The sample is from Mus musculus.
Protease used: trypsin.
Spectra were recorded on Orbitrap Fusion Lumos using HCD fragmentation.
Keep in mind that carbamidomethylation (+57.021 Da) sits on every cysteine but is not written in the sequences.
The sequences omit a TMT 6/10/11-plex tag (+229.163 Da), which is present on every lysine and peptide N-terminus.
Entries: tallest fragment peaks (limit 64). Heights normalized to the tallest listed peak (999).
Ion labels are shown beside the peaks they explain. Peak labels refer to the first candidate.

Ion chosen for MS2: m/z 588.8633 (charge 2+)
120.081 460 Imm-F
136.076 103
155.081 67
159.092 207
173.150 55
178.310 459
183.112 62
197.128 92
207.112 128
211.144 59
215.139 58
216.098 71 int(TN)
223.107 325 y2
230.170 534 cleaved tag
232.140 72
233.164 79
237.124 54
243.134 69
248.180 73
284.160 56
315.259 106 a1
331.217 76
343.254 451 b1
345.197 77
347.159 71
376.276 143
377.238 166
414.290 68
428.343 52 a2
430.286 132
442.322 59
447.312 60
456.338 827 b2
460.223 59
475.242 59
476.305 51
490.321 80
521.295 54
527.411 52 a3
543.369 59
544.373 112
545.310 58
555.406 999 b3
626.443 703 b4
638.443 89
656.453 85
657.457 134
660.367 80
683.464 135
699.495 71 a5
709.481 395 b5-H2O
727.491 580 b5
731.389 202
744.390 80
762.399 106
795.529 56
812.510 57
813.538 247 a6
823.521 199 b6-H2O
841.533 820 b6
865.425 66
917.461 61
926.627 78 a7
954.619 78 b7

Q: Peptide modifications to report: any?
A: None to report.

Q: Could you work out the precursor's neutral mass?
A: 1175.712 Da, which is the difference m/z − 1.00728 multiplied by 2.

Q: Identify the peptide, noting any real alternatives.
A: ILVATNLFG 0.99